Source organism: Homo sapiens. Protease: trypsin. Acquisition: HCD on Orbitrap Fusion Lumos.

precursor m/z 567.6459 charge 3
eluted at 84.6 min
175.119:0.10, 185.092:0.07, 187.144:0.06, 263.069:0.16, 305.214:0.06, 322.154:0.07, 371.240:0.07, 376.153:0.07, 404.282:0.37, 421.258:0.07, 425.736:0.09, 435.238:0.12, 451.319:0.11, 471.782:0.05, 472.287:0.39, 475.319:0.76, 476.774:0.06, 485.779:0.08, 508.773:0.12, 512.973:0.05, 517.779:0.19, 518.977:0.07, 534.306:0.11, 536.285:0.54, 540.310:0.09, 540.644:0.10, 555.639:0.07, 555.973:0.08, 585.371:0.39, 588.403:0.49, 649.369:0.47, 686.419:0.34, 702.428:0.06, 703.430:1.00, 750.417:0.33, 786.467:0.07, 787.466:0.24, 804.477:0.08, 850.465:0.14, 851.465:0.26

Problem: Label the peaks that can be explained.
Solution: y1 at 175.12 | int. DM[Oxidation] at 263.07 | whole tag at 305.21 | y2 at 322.15 | y3-64 at 371.24 | int. LDM[Oxidation] at 376.15 | b1 at 404.28 | y3 at 435.24 | y4-64 at 472.29 | b2 at 475.32 | y4 at 536.29 | y5-64 at 585.37 | b3 at 588.40 | y5 at 649.37 | y6-64 at 686.42 | b4 at 703.43 | y6 at 750.42 | b5-64 at 786.47 | y7-64 at 787.47 | b5 at 850.47 | y7 at 851.47

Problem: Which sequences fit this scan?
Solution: [TMTpro]-VALDM[Oxidation]TTLTIM[Oxidation]R
Match confidence: almost certain
Alternatives: none

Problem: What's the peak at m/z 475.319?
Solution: The peak at m/z 475.319 comes from b2, that is, the first 2 residues (VA), charge 1+.

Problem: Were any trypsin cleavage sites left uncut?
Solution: No.